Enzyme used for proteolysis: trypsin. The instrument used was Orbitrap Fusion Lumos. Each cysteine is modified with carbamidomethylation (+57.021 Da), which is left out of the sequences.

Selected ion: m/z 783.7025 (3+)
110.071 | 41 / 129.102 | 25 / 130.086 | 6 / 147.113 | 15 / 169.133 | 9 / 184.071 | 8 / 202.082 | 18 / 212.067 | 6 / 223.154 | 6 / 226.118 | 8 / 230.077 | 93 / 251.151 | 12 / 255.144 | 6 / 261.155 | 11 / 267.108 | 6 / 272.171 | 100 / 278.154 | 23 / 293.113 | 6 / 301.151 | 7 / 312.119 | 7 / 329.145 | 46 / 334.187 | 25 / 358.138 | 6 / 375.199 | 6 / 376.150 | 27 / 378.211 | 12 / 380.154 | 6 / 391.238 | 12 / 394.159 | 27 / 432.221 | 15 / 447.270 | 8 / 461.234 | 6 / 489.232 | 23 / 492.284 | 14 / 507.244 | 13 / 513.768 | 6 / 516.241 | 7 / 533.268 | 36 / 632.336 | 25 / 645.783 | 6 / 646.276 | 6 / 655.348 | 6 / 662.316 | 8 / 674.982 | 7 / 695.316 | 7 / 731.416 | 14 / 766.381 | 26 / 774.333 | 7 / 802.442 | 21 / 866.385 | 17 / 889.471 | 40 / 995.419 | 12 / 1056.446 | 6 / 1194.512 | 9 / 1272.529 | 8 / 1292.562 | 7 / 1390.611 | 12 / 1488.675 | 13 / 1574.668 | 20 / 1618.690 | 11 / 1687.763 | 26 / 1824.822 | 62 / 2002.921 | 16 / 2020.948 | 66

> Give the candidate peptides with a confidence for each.
1) NDVPVHLSCGDEHSAVVTGNNK [99%]

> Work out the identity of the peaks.
230.077 is b(2) | 2020.948 is y(19) | 1824.822 is y(17) | 329.145 is b(3) | 110.071 is immonium H | 889.471 is y(9) | 533.268 is y(5) | 1687.763 is y(16) | 129.102 is y(1)-H2O | 632.336 is y(6) | 334.187 is int. PVH | 802.442 is y(8) | 1574.668 is y(15) | 202.082 is a(2) | 2002.921 is y(19)-H2O | 147.113 is y(1) | 432.221 is y(4) | 731.416 is y(7) | 251.151 is int. HL | 261.155 is y(2) | 1618.690 is b(15) | 1194.512 is b(11) | 662.316 is b(6) | 447.270 is int. PVHL | 516.241 is y(5)-NH3 | 301.151 is a(3) | 312.119 is b(3)-NH3 | 774.333 is b(14)²⁺ | 223.154 is int. HL-CO | 267.108 is int. EH | 130.086 is y(1)-NH3 | 375.199 is y(3) | 212.067 is b(2)-H2O | 513.768 is y(10)²⁺

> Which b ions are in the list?
b2, b3, b6, b11, b14 and b15.

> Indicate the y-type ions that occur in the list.
y1, y2, y3, y4, y5, y6, y7, y8, y9, y10, y15, y16, y17 and y19.

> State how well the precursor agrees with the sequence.
Error +1.8 ppm vs. calculated m/z 783.7011.